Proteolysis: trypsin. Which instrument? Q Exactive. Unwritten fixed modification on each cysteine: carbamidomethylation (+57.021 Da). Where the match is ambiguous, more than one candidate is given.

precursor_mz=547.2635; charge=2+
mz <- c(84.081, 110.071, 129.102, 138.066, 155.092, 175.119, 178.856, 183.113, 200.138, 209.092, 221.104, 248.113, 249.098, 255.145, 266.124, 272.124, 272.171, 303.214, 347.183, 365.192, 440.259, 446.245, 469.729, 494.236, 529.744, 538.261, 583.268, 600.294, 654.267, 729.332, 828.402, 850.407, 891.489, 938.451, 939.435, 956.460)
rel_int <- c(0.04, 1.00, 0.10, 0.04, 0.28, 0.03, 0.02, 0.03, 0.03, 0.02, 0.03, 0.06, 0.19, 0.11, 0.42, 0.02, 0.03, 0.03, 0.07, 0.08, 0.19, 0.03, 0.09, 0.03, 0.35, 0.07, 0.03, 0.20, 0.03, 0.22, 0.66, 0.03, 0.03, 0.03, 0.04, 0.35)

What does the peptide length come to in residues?
9 amino acid residues.

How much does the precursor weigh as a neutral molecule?
First m/z − 1.00728, then × 2: 1092.512 Da.

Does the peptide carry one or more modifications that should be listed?
No modifications to list.

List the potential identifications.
{"HQVECPAPR": "confident"}

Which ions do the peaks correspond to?
mz,ion
110.071,imm(H)
175.119,y1
248.113,b2-H2O
249.098,b2-NH3
255.145,y2-NH3
266.124,b2
272.171,y2
347.183,b3-H2O
365.192,b3
440.259,y4
469.729,y8-H2O(2+)
494.236,b4
538.261,precursor-H2O(2+)
583.268,y5-NH3
600.294,y5
654.267,b5
729.332,y6
828.402,y7
938.451,y8-H2O
939.435,y8-NH3
956.460,y8

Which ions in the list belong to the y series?
y1, y2, y4, y5, y6, y7 and y8.

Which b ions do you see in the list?
b2, b3, b4 and b5.

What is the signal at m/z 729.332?
Peak m/z 729.332 -> y6: the last 6 residues (ECPAPR), charge 1+.